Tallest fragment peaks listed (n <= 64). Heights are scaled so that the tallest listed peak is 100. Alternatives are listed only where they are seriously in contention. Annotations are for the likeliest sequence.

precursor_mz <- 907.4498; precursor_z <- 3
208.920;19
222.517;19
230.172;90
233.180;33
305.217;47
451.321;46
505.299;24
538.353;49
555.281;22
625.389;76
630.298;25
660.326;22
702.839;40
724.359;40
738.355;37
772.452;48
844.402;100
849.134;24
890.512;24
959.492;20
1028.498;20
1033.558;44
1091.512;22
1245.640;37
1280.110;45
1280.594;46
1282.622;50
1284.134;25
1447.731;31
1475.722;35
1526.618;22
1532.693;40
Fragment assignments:
y1 451.321
y2 538.353
y3 625.389
y4 772.452
y7 1033.558
y9 1245.640
b2 505.299
b12(2+) 702.839
b13 1475.722
b13(2+) 738.355
b15(2+) 844.402
b6-17 959.492
b10-17(2+) 630.298
tag ion 305.217
Likeliest peptide: [+304.2071]-AEGEREGEGGAGAPDSSSFSSK[+304.2071] - 90%
Modifications: a TMTpro tag on the N-terminus and a TMTpro tag on K22 | Elemental formula: C100[13C]14H180N28[15N]4O44 | Calculated monoisotopic mass: 2719.3182 Da | Precursor error: +3.4 ppm | Explained intensity: 51% | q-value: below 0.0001 | Protein match: Microtubule-associated protein 1A (Map1a, Q9QYR6) | Observed mass: 2719.328 Da | Stretches of unproven order: A1-E2, G3-G12, P14-D15

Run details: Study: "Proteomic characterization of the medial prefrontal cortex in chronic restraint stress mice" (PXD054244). The analysed material came from Mus musculus. Sample details: material: medial prefrontal cortex. The peptides come from proteins digested with trypsin. The mass spectrometer used for acquisition was Orbitrap Fusion Lumos.